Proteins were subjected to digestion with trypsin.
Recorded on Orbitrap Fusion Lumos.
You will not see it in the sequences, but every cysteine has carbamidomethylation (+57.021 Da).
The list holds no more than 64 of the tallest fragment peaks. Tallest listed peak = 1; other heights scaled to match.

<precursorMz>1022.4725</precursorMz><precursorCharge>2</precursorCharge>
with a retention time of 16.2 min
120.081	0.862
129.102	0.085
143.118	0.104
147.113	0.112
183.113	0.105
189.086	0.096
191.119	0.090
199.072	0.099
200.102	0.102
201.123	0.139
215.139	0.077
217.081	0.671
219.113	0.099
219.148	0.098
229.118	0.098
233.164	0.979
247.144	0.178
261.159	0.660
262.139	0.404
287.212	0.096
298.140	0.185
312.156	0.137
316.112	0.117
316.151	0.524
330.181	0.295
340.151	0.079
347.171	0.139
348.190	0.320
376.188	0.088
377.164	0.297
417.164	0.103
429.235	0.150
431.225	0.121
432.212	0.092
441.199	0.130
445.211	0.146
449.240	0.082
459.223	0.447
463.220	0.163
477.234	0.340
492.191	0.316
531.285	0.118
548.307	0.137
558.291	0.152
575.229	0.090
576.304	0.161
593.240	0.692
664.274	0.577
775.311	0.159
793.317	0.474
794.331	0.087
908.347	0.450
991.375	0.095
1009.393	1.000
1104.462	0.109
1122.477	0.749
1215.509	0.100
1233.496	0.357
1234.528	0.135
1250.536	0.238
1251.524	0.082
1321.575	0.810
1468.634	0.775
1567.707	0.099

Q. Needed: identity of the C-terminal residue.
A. Residue: lysine (K).

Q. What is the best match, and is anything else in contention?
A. FLSEVFAQLTDEATDDDK
Confidence in the match: very high, 99%

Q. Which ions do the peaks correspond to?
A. {"120.081": "F immonium", "129.102": "y1-H2O", "147.113": "y1", "183.113": "internal LS-H2O", "189.086": "internal SE-CO", "191.119": "internal FA-CO", "199.072": "internal SE-H2O", "200.102": "internal AQ", "201.123": "internal LS", "215.139": "internal LT", "217.081": "internal SE", "219.113": "internal FA", "219.148": "internal VF-CO", "229.118": "internal EV", "233.164": "a2", "247.144": "internal VF", "261.159": "b2", "262.139": "y2", "298.140": "internal SEV-H2O", "316.112": "internal DEA", "316.151": "internal SEV", "330.181": "b3-H2O", "347.171": "internal FAQ", "348.190": "b3", "376.188": "internal EVF", "377.164": "y3", "417.164": "internal TDEA", "429.235": "internal LSEV", "449.240": "a4", "459.223": "b4-H2O", "463.220": "internal SEVF", "477.234": "b4", "492.191": "y4", "548.307": "a5", "558.291": "b5-H2O", "575.229": "y5-H2O", "576.304": "b5", "593.240": "y5", "664.274": "y6", "775.311": "y7-H2O", "793.317": "y7", "908.347": "y8", "991.375": "y9-H2O", "1009.393": "y9", "1104.462": "y10-H2O", "1122.477": "y10", "1233.496": "y11-NH3", "1250.536": "y11", "1321.575": "y12", "1468.634": "y13", "1567.707": "y14"}

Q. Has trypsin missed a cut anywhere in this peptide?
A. Missed cleavages: none.

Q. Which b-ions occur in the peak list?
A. b2, b3, b4 and b5.

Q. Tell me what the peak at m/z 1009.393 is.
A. The identity of the m/z 1009.393 peak is y9: the last 9 residues (TDEATDDDK), charge 1+.